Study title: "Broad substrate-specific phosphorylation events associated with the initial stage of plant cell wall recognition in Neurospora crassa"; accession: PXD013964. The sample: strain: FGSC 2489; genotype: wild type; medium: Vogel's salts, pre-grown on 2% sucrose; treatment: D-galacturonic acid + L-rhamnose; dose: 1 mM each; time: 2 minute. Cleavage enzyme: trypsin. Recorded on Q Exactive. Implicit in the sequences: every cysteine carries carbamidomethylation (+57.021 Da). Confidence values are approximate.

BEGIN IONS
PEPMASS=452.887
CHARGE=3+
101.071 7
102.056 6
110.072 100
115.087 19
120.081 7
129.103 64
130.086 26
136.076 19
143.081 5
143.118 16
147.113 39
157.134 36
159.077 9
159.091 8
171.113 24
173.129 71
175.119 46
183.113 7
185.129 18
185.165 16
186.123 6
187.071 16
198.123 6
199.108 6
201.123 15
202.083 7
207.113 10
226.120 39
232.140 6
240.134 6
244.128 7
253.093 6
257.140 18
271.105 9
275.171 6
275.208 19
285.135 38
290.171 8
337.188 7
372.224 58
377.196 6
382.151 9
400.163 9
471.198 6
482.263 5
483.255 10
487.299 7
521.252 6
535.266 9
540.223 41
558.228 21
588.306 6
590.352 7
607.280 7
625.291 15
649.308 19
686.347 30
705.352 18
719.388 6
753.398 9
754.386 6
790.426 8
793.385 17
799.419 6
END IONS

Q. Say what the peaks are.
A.
- y1, 147.11
- y2, 275.17
- y3, 372.22
- y6, 686.35
- b2, 285.14
- b3, 400.16
- b4, 471.20
- b5, 558.23
- y1-H2O, 129.10
- y1-NH3, 130.09
- y4-NH3, 483.26
- b3-H2O, 382.15
- b5-H2O, 540.22
- a2, 257.14
- immonium Q, 101.07
- immonium E, 102.06
- immonium H, 110.07
- immonium F, 120.08

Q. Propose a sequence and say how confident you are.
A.
1) HFDASIGEQPQK 99%